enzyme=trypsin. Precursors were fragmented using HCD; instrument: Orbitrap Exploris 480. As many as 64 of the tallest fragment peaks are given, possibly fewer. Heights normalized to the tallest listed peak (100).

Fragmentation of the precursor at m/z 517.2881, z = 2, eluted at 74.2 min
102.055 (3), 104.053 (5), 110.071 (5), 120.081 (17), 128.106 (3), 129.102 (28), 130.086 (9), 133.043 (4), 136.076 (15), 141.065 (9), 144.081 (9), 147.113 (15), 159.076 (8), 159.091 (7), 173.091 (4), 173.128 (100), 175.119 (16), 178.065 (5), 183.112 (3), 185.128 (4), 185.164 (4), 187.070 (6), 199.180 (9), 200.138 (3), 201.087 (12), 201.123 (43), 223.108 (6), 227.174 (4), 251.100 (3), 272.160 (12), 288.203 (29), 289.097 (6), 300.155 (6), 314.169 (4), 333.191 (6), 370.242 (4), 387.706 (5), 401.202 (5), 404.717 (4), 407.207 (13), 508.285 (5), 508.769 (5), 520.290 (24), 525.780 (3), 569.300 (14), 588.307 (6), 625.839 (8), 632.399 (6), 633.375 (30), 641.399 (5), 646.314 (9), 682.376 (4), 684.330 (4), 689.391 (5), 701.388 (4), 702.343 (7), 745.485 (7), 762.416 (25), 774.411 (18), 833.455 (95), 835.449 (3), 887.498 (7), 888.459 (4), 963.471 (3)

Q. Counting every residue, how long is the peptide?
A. The peptide has 9 residues.

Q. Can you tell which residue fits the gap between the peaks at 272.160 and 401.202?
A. The separation is 129.042, consistent with glutamate (E) at residue mass 129.043.

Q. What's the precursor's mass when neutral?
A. The value is 1032.562 Da, the product of (m/z − 1.00728) and 2.

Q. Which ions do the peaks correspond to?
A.
175.119,y1 +R
407.207,y3 +TM
520.290,y4 +I
633.375,y5 +I
762.416,y6 +E
833.455,y7 +A
201.123,b2 +SI
272.160,b3 +A
401.202,b4 +E
183.112,b2-H2O
173.128,a2
508.285,prec-H2O^2
173.091,internal AE-CO
185.128,internal IA
199.180,internal II-CO
201.087,internal AE
227.174,internal II
314.169,internal IAE
102.055,Imm-E
104.053,Imm-M

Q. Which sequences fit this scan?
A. SIAEIITMR, 99%
Probably mixed in: ADIISYIKENDIR [z=3] - b2 187.070, y2 288.203, b3 300.155, y5 646.314, y6 774.411, y7 887.498